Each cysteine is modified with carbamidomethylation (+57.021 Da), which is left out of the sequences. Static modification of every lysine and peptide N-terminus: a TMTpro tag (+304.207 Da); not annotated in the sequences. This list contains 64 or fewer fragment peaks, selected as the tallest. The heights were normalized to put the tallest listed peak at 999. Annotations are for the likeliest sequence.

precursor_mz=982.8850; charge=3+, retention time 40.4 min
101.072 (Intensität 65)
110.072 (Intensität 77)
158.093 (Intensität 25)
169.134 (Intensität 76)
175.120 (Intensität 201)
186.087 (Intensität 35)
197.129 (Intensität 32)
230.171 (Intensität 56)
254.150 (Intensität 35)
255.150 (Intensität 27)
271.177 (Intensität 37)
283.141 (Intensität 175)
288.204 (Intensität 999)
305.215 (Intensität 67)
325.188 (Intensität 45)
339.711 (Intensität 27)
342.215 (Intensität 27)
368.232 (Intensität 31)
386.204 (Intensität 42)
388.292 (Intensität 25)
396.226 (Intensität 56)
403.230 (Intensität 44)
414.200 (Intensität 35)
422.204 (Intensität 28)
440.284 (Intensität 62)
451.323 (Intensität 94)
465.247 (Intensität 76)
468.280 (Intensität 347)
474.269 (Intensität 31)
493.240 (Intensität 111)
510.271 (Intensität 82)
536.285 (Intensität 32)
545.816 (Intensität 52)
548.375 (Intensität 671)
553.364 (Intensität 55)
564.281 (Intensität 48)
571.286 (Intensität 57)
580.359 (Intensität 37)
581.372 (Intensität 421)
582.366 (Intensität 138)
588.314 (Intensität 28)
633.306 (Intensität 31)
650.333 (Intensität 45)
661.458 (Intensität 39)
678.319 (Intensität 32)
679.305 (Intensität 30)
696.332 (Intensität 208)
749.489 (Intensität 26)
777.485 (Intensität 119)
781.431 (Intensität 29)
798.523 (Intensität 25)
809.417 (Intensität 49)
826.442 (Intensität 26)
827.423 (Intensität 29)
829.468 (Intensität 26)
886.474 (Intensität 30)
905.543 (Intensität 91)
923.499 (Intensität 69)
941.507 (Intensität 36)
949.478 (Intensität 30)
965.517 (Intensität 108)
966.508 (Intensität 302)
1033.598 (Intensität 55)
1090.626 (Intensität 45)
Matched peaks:
451.323  y(1) +K
548.375  y(2) +P
661.458  y(3) +I
798.523  y(4) +H
468.280  b(1) +Y
581.372  b(2) +I
777.485  b(4) +PV
905.543  b(5) +Q
1033.598  b(6) +Q
1090.626  b(7) +G
440.284  a(1)
553.364  a(2)
749.489  a(4)
254.150  internal-GPV
283.141  internal-QGP
325.188  internal-PVQ
510.271  internal-PVQQG
101.072  imm Q
110.072  imm H
305.215  tag ion
Best hit: YIPVQQGPVGVNVTYGGDHIPK
Confidence: good, 90%
Runners-up: none close
Modified residues: only the fixed ones
Bond coverage: 10 of 21
Species: Mus musculus
Order not fixed by the main ion series: P3-V4, P8-D18

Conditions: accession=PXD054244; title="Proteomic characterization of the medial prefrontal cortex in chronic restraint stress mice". The sample analysed here came from Mus musculus. Recorded for this sample: material: medial prefrontal cortex. The protease used was trypsin. For these measurements the instrument was Orbitrap Fusion Lumos.